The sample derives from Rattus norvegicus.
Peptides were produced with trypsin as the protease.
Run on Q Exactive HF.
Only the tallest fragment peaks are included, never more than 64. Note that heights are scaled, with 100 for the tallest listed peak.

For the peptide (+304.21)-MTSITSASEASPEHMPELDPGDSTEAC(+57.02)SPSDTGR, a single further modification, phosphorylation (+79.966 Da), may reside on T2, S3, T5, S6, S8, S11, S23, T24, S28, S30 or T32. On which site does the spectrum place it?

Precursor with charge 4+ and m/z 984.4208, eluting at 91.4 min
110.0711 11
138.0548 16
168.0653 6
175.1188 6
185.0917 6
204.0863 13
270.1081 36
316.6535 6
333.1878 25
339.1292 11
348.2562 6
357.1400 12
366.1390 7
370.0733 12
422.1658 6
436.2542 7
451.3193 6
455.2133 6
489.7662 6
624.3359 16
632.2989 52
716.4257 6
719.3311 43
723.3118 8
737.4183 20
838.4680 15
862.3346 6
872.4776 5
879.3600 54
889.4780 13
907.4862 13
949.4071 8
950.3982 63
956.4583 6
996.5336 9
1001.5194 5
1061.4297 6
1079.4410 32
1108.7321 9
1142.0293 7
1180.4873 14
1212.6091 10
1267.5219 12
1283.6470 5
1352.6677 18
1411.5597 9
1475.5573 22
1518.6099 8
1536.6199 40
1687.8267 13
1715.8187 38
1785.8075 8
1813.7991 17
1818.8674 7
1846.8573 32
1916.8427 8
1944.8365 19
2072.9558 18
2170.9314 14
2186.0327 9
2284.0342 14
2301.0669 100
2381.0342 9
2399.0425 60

The modification resides on S11; written in full, (+304.21)-MTSITSASEAS(+79.97)PEHMPELDPGDSTEAC(+57.02)SPSDTGR. Evidence: b9 at 1212.6091 and b10 at 1283.6470. Fits S11. Does not fit S8. Compatible with b7 at 996.5336, b9 at 1212.6091 and b10 at 1283.6470: S11. Not compatible: S6. b5 at 838.4680, b7 at 996.5336 and b9 at 1212.6091 can be matched with the modification on S11, but not with it on T5.

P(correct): 98%
Annotation: 2301.0669 = b19-H3PO4, 950.3982 = y9, 2399.0425 = b19, 879.3600 = y8, 632.2989 = y6, 719.3311 = y7, 1536.6199 = y15, 1715.8187 = b14-H3PO4, 270.1081 = int. DPG, 1079.4410 = y10, 1846.8573 = b15-H3PO4, 333.1878 = y3, 737.4183 = b4, 1944.8365 = b15, 1352.6677 = b11-H3PO4, 2072.9558 = b17-H3PO4, 1813.7991 = b14, 624.3359 = b3, 838.4680 = b5, 1180.4873 = y11, 2170.9314 = b17, 2284.0342 = b18, 907.4862 = b6-H2O, 357.1400 = int. PGDS, 1267.5219 = y12, 110.0711 = immonium H, 1212.6091 = b9, 2186.0327 = b18-H3PO4, 2381.0342 = b19-H2O, 996.5336 = b7, 1785.8075 = a14, 1916.8427 = a15, 1518.6099 = y15-H2O, 436.2542 = b1, 175.1188 = y1, 455.2133 = int. PELD, 862.3346 = y8-NH3, 185.0917 = int. SP, 316.6535 = y6^2, 1061.4297 = y20^2, 1283.6470 = b10